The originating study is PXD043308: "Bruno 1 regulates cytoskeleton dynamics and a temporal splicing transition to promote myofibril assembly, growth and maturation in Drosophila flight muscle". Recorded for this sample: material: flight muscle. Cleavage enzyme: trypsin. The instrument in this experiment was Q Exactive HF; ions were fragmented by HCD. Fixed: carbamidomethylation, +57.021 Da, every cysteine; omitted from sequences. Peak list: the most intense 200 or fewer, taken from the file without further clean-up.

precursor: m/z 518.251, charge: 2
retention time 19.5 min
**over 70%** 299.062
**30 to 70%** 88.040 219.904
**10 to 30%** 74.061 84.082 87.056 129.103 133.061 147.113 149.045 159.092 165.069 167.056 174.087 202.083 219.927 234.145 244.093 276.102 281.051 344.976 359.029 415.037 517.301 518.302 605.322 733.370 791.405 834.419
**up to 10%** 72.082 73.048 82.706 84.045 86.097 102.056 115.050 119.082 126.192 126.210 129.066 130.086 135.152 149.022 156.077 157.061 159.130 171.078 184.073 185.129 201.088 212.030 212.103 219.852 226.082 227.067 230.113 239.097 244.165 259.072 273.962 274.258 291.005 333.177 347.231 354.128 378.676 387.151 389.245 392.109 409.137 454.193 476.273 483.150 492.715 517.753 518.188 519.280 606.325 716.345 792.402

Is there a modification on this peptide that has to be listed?
Nope.

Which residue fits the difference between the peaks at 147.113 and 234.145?
For a gap of 87.032, the match is serine (S), with residue mass 87.032.

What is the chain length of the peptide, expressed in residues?
It contains 9 residues.

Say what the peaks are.
147.113  y1 +K
234.145  y2 +S
347.231  y3 +I
476.273  y4 +E
605.322  y5 +E
733.370  y6 +Q
834.419  y7 +T
202.083  b2 +NS
129.103  y1-H2O
130.086  y1-NH3
716.345  y6-NH3
184.073  b2-H2O
87.056  a1
174.087  a2
387.151  internal QEE
74.061  imm T
84.045  imm E-H2O
84.082  imm K-NH3
86.097  imm L/I
102.056  imm E
606.325  y5 iso1

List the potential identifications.
1) NSTQEEISK	confident, 99%